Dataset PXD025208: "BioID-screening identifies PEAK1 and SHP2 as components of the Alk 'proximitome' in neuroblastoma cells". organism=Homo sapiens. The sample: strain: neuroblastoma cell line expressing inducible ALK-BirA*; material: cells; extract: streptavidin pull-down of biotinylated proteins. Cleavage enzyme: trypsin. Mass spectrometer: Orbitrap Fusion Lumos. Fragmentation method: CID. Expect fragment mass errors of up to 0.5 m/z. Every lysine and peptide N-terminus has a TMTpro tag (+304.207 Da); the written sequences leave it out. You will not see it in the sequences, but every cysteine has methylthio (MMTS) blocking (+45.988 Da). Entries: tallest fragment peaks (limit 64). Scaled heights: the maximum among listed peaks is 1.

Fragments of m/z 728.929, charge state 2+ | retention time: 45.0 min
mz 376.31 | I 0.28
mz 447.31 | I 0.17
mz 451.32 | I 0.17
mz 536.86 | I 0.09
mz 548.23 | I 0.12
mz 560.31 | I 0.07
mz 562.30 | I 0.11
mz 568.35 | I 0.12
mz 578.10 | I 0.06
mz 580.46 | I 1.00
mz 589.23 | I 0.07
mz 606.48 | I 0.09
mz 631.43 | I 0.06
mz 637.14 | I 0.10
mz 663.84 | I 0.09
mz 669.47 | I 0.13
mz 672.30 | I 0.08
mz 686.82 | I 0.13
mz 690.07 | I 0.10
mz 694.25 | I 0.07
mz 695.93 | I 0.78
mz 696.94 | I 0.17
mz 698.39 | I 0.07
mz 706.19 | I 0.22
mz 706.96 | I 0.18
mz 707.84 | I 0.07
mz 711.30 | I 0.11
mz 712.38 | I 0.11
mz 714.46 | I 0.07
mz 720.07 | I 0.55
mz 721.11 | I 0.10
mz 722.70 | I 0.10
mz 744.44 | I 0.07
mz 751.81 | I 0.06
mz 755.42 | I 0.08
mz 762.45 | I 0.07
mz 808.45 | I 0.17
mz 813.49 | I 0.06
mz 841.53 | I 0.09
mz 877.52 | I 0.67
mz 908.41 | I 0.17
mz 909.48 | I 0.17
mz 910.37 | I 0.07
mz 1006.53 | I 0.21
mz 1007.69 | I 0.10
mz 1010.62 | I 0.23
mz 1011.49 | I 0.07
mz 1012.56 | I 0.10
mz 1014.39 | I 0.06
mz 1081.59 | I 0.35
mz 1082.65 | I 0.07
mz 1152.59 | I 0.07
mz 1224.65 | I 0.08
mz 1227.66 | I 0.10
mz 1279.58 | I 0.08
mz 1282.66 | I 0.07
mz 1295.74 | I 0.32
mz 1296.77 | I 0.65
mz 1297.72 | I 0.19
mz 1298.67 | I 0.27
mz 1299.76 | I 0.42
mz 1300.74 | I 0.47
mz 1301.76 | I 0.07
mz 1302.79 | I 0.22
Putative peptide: AATTLDEK (99%)
PTMs: only the fixed ones | Molecular formula: C51[13C]14H111N11[15N]4O21 | Theoretical neutral mass: 1455.8430 Da | Explained intensity: 41% | Bonds covered: 7 of 7 | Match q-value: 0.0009 | Observed mass: 1455.843 Da | Order not fixed by the main ion series: none
What each peak is:
mz 376.31 | I 0.28 | assignment b1
mz 447.31 | I 0.17 | assignment b2
mz 451.32 | I 0.17 | assignment y1
mz 536.86 | I 0.09 | assignment n/a
mz 548.23 | I 0.12 | assignment b3
mz 560.31 | I 0.07 | assignment n/a
mz 562.30 | I 0.11 | assignment y2-H2O
mz 568.35 | I 0.12 | assignment n/a
mz 578.10 | I 0.06 | assignment n/a
mz 580.46 | I 1.00 | assignment y2
mz 589.23 | I 0.07 | assignment n/a
mz 606.48 | I 0.09 | assignment n/a
mz 631.43 | I 0.06 | assignment b4-H2O
mz 637.14 | I 0.10 | assignment n/a
mz 663.84 | I 0.09 | assignment n/a
mz 669.47 | I 0.13 | assignment n/a
mz 672.30 | I 0.08 | assignment n/a
mz 686.82 | I 0.13 | assignment n/a
mz 690.07 | I 0.10 | assignment n/a
mz 694.25 | I 0.07 | assignment n/a
mz 695.93 | I 0.78 | assignment n/a
mz 696.94 | I 0.17 | assignment n/a
mz 698.39 | I 0.07 | assignment n/a
mz 706.19 | I 0.22 | assignment n/a
mz 706.96 | I 0.18 | assignment n/a
mz 707.84 | I 0.07 | assignment n/a
mz 711.30 | I 0.11 | assignment n/a
mz 712.38 | I 0.11 | assignment n/a
mz 714.46 | I 0.07 | assignment n/a
mz 720.07 | I 0.55 | assignment precursor-H2O++
mz 721.11 | I 0.10 | assignment n/a
mz 722.70 | I 0.10 | assignment n/a
mz 744.44 | I 0.07 | assignment b5-H2O
mz 751.81 | I 0.06 | assignment n/a
mz 755.42 | I 0.08 | assignment n/a
mz 762.45 | I 0.07 | assignment b5
mz 808.45 | I 0.17 | assignment y4
mz 813.49 | I 0.06 | assignment n/a
mz 841.53 | I 0.09 | assignment n/a
mz 877.52 | I 0.67 | assignment b6
mz 908.41 | I 0.17 | assignment n/a
mz 909.48 | I 0.17 | assignment y5
mz 910.37 | I 0.07 | assignment y5 isotope
mz 1006.53 | I 0.21 | assignment b7
mz 1007.69 | I 0.10 | assignment b7 isotope
mz 1010.62 | I 0.23 | assignment y6
mz 1011.49 | I 0.07 | assignment y6 isotope
mz 1012.56 | I 0.10 | assignment n/a
mz 1014.39 | I 0.06 | assignment n/a
mz 1081.59 | I 0.35 | assignment y7
mz 1082.65 | I 0.07 | assignment y7 isotope
mz 1152.59 | I 0.07 | assignment n/a
mz 1224.65 | I 0.08 | assignment n/a
mz 1227.66 | I 0.10 | assignment n/a
mz 1279.58 | I 0.08 | assignment n/a
mz 1282.66 | I 0.07 | assignment n/a
mz 1295.74 | I 0.32 | assignment n/a
mz 1296.77 | I 0.65 | assignment n/a
mz 1297.72 | I 0.19 | assignment n/a
mz 1298.67 | I 0.27 | assignment n/a
mz 1299.76 | I 0.42 | assignment n/a
mz 1300.74 | I 0.47 | assignment n/a
mz 1301.76 | I 0.07 | assignment n/a
mz 1302.79 | I 0.22 | assignment n/a